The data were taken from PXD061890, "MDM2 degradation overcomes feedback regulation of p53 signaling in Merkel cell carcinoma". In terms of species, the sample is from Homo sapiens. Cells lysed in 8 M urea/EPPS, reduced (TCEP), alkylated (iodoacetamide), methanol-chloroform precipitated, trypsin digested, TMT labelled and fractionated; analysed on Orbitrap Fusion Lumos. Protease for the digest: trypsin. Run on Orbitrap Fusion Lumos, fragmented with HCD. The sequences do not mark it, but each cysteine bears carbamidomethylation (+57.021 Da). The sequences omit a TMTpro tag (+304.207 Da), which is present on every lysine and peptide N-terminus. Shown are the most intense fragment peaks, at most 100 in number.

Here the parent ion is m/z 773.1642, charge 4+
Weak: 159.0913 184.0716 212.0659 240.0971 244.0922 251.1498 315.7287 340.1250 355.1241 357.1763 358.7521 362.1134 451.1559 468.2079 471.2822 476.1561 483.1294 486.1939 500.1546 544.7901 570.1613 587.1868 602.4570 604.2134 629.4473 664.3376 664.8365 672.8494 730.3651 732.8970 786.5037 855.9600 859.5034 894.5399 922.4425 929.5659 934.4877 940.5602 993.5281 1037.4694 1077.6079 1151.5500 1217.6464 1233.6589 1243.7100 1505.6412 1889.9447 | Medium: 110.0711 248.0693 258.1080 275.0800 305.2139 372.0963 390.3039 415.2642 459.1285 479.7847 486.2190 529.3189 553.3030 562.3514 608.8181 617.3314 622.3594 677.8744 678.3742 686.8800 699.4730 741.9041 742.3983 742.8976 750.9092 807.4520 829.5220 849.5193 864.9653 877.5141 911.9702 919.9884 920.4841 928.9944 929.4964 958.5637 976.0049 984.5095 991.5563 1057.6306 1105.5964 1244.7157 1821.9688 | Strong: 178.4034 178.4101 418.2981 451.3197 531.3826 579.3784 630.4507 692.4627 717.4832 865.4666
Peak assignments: 451.3197 [y1 +K], 579.3784 [y2 +Q], 692.4627 [y3 +L], 829.5220 [y4 +H], 415.2642 [y4++], 958.5637 [y5 +E], 479.7847 [y5++], 1057.6306 [y6 +V], 529.3189 [y6++], 1243.7100 [y7 +W], 622.3594 [y7++], 686.8800 [y8++ +E], 750.9092 [y9++ +Q], 807.4520 [y10++ +L], 864.9653 [y11++ +D], 928.9944 [y12++ +Q], 418.2981 [b1 +I], 531.3826 [b2 +L], 630.4507 [b3 +V], 717.4832 [b4 +S], 877.5141 [b5 +C], 991.5563 [b6 +N], 1105.5964 [b7 +N], 1233.6589 [b8 +Q], 562.3514 [y2-NH3], 940.5602 [y5-H2O], 677.8744 [y8-H2O++], 678.3742 [y8-NH3++], 741.9041 [y9-H2O++], 742.3983 [y9-NH3++], 855.9600 [y11-H2O++], 919.9884 [y12-H2O++], 920.4841 [y12-NH3++], 984.5095 [y13-NH3++], 699.4730 [b4-H2O], 859.5034 [b5-H2O], 390.3039 [a1], 602.4570 [a3], 849.5193 [a5], 1077.6079 [a7], 240.0971 [internal QE-H2O], 244.0922 [internal QD], 248.0693 [internal SC], 251.1498 [internal HL], 258.1080 [internal QE], 275.0800 [internal CN], 357.1763 [internal QDL], 362.1134 [internal SCN], 476.1561 [internal SCNN], 486.1939 [internal NQQD], 486.2190 [internal DLQE], 110.0711 [H immonium], 159.0913 [W immonium], 305.2139 [whole tag], 742.8976 [y9-NH3++ isotope], 865.4666 [y11++ isotope], 929.4964 [y12++ isotope]
Call: ILVSCNNQQDLQEWVEHLQK, almost certain
Modified residues: only the fixed ones | Calculated mass: 3088.6261 Da | Precursor error: +0.5 ppm | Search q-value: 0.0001 | Organism: Homo sapiens | Precursor neutral mass: 3088.628 Da | Residues whose order the peaks leave open: none